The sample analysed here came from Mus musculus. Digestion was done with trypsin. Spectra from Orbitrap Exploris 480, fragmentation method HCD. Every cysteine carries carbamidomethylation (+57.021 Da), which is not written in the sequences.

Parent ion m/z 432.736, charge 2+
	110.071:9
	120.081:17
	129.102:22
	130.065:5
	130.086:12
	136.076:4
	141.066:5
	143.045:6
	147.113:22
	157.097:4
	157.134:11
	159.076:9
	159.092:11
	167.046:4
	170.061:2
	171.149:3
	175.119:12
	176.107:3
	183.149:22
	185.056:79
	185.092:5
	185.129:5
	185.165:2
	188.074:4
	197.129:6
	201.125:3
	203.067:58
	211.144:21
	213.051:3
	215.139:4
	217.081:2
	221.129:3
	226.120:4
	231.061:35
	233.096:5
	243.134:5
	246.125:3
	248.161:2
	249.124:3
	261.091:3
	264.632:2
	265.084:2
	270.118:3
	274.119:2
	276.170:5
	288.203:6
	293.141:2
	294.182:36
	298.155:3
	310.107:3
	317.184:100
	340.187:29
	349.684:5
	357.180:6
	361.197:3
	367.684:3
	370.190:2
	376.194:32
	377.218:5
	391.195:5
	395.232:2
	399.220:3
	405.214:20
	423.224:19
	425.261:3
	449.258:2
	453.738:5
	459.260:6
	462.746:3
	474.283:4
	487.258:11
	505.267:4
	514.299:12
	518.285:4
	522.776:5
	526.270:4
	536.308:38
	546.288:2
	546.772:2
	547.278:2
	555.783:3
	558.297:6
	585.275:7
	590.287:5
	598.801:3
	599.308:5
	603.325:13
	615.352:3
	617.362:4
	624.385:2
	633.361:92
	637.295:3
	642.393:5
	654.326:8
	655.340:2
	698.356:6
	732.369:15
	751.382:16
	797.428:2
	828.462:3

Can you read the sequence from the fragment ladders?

The neutral mass is 863.457 Da for the 2+ precursor at m/z 432.736.

The y series is read from the C-terminus and starts from water plus a proton (19.018):
y1 147.113: +128.095 = K
y2 248.161: +101.048 = T
y3 395.232: +147.071 = F
y4 526.270: +131.038 = M
y5 654.326: +128.056 = Q
y6 751.382: +97.056 = P
Last y ion to whole peptide (MH+): 113.08 = L/I

The matched sequence, LPQMFTK, has a theoretical mass of 863.458 Da. The ladders do not distinguish L from I.

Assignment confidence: near certain
Ion assignments:
120.08 → immonium F
129.10 → y1-H2O
130.09 → y1-NH3
147.11 → y1
183.15 → a2
211.14 → b2
248.16 → y2
367.68 → y6-NH3^2
376.19 → y6^2
377.22 → y3-H2O
395.23 → y3
526.27 → y4
654.33 → y5
751.38 → y6